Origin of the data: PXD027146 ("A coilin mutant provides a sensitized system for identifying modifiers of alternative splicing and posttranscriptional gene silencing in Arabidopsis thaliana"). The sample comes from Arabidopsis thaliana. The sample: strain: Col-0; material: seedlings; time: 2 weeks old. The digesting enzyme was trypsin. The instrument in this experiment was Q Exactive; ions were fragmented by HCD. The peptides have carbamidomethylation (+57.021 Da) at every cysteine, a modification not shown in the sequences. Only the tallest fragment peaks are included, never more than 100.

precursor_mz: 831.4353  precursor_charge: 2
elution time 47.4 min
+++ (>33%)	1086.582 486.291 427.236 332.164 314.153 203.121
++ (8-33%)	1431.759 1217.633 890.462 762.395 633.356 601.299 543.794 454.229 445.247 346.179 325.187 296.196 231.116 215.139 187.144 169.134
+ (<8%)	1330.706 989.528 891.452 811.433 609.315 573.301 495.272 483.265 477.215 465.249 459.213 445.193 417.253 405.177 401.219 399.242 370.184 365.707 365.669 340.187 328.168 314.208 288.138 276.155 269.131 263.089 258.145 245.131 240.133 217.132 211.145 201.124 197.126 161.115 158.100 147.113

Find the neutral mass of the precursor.
The expression (m/z − 1.00728) × 2 evaluates to 1660.856 Da.

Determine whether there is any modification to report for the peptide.
No, nothing to report.

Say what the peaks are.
{"y1 +K": 147.113, "y2 +E": 276.155, "y4 +PI": 486.291, "y5 +F": 633.356, "y7 +QE": 890.462, "y8 +V": 989.528, "y8++": 495.272, "y9 +P": 1086.582, "y9++": 543.794, "y10 +M": 1217.633, "y10++": 609.315, "y11 +L": 1330.706, "y12 +T": 1431.759, "b2 +MV": 231.116, "b3 +T": 332.164, "b4 +L": 445.247, "y2-H2O": 258.145, "b3-H2O": 314.153, "b4-H2O": 427.236, "a2": 203.121, "a4": 417.253, "int PV-CO": 169.134, "int TL-CO": 187.144, "int PV": 197.126, "int VT": 201.124, "int PI": 211.145, "int TL": 215.139, "int LM": 245.131, "int VTL-H2O": 296.196, "int VTL": 314.208, "int PVQ": 325.187, "int MPV": 328.168, "int PIE": 340.187, "int TLM": 346.179, "int QEF": 405.177, "int PVQE": 454.229, "int PVQEF": 601.299}

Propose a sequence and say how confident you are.
  MVTLMPVQEFPIEK 0.99

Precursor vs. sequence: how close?
Referenced to the computed m/z of 831.4357, the error is -0.5 ppm.

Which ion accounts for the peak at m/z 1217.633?
m/z 1217.633 is assigned as y10, that is, the last 10 residues (MPVQEFPIEK), charge 1+.